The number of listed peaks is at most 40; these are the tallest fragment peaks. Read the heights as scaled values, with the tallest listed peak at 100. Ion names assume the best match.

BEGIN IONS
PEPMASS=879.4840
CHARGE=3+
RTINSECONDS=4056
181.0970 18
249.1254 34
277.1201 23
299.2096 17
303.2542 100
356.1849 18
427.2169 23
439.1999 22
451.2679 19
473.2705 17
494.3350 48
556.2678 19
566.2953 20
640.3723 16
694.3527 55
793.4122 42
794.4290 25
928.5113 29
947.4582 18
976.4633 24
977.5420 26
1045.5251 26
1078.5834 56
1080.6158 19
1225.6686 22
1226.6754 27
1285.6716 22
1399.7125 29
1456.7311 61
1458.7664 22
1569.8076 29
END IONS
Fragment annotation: 451.2679 (y3 +YLR), 566.2953 (y4 +D), 694.3527 (y5 +Q), 793.4122 (y6 +V), 977.5420 (y7 +K[Propionyl]), 1078.5834 (y8 +T), 1225.6686 (y9 +F), 1399.7125 (y11 +SS), 1456.7311 (y12 +G), 1569.8076 (y13 +L), 277.1201 (b2 +EF), 556.2678 (b5-H2O), 249.1254 (a2), 494.3350 (int. PLVK[Propionyl]), 1226.6754 (y9 iso1)
Plausible peptides:
1) EFPTVPLVK[Propionyl]LGSSFTK[Propionyl]VQDYLR: highly likely, 90%
Mods: propionylation on K9 and propionylation on K16; Chemical formula: C124H194N28O35; Explained intensity: 55%; Cleavages seen: 11 of 21; Source protein: UTP--glucose-1-phosphate uridylyltransferase (UGP2, Q16851); Protein positions: 423-444; Species: Homo sapiens; Measured neutral mass: 2635.430 Da; Residues the ladder does not order: E1-F2, P3-K9, Y20-R22

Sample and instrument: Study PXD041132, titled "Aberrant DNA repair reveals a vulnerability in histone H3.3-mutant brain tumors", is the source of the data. Material from Homo sapiens was analysed. Experimental condition: run type: blank. Digestion protease: trypsin. MS2 spectra: HCD, acquired on Q Exactive HF.